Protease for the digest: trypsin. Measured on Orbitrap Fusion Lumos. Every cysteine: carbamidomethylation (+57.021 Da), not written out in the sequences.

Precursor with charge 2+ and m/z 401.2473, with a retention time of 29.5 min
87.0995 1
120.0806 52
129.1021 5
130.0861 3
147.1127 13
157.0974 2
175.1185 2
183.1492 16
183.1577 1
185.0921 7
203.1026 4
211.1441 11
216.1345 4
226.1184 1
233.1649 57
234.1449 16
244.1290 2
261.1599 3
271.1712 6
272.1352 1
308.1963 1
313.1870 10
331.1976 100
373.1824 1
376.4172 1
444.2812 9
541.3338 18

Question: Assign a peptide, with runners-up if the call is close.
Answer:
1) FIPLPSK: 0.99

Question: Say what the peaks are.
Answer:
147.1127 y(1)
234.1449 y(2)
331.1976 y(3)
444.2812 y(4)
541.3338 y(5)
271.1712 y(5)(2+)
261.1599 b(2)
129.1021 y(1)-H2O
130.0861 y(1)-NH3
216.1345 y(2)-H2O
313.1870 y(3)-H2O
233.1649 a(2)
157.0974 internal PS-CO
183.1492 internal IP-CO
185.0921 internal PS
211.1441 internal IP
308.1963 internal PLP
120.0806 F immonium

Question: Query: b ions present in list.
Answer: b2.

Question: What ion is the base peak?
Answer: It is y(3) at m/z 331.1976: the last 3 residues (PSK), charge 1+.